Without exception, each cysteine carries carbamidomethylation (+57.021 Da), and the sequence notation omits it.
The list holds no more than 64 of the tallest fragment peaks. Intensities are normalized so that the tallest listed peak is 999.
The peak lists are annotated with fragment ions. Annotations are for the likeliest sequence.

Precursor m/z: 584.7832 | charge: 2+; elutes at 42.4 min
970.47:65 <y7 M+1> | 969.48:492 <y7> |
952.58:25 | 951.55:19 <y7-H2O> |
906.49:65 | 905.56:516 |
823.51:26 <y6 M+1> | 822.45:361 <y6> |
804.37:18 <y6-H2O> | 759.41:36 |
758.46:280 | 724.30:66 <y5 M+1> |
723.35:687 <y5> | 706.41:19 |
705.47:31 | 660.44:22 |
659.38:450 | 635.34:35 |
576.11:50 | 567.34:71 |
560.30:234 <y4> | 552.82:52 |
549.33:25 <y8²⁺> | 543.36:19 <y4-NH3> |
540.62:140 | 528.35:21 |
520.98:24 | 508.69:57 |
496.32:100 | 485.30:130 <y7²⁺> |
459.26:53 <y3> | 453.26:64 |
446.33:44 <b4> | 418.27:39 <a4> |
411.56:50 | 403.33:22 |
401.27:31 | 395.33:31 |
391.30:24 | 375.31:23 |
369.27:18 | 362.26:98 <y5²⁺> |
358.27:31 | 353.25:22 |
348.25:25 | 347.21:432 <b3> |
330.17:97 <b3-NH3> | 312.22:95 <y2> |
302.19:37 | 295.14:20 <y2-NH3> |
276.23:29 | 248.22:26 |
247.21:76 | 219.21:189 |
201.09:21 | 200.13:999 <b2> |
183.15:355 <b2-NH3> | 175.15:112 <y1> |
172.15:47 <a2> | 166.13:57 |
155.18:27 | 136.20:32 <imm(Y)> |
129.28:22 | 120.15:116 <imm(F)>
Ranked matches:
#1 AQFVYTM(ox)HR (prob. 0.99)
Mods: oxidation on M7 | Observed mass: 1167.552 Da | Residues whose order the peaks leave open: none

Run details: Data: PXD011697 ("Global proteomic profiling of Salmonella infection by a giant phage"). The biological source of the sample is Salmonella phage SPN3US. The protein sample was treated with trypsin for digestion. Measured on Orbitrap Fusion Lumos. Low-resolution MS/MS; allow 0.5 m/z on fragment masses.